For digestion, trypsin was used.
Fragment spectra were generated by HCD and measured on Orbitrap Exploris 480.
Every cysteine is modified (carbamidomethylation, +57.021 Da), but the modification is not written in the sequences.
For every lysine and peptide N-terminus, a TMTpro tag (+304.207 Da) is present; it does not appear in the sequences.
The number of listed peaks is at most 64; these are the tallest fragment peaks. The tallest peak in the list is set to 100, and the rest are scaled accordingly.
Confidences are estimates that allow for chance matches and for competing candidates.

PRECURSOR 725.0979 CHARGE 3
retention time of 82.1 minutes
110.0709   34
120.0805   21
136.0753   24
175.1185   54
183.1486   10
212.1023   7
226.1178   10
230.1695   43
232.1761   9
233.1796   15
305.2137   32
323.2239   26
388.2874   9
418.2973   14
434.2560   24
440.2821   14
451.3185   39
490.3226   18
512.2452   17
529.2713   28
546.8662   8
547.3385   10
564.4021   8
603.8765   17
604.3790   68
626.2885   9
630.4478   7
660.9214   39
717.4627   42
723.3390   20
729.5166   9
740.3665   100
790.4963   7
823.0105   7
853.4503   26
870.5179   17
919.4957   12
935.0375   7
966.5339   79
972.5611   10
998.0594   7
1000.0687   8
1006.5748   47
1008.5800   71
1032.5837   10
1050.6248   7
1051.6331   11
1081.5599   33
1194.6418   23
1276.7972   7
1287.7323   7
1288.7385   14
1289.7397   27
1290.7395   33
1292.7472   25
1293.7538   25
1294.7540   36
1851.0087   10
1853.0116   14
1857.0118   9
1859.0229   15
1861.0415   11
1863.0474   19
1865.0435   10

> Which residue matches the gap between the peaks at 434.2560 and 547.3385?
Subtraction gives 113.0825, which matches the residue mass of leucine or isoleucine (L/I) (113.0841).

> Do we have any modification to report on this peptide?
Modifications to report: none.

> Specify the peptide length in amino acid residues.
A total of 13 residues.

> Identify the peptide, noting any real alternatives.
- ELKIDIIPNPQER 99%

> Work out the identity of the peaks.
175.12 (y(1)+); 529.27 (y(4)+); 740.37 (y(6)+); 853.45 (y(7)+); 966.53 (y(8)+); 1081.56 (y(9)+); 1194.64 (y(10)+); 870.52 (y(12)++); 434.26 (b(1)+); 547.34 (b(2)+); 490.32 (b(3)++); 546.87 (b(4)++); 604.38 (b(5)++); 660.92 (b(6)++); 717.46 (b(7)++); 823.01 (b(9)++); 512.25 (y(4)-NH3+); 626.29 (y(5)-NH3+); 723.34 (y(6)-NH3+); 212.10 (int. PN); 226.12 (int. PQ); 305.21 (cleaved tag)

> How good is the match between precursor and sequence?
The calculated m/z comes out at 725.0994, for an error of -2.1 ppm.

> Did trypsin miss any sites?
1; cleavage was missed after K3.

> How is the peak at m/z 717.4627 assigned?
It is b(7)++ at m/z 717.4627: the first 7 residues (ELKIDII), charge 2+.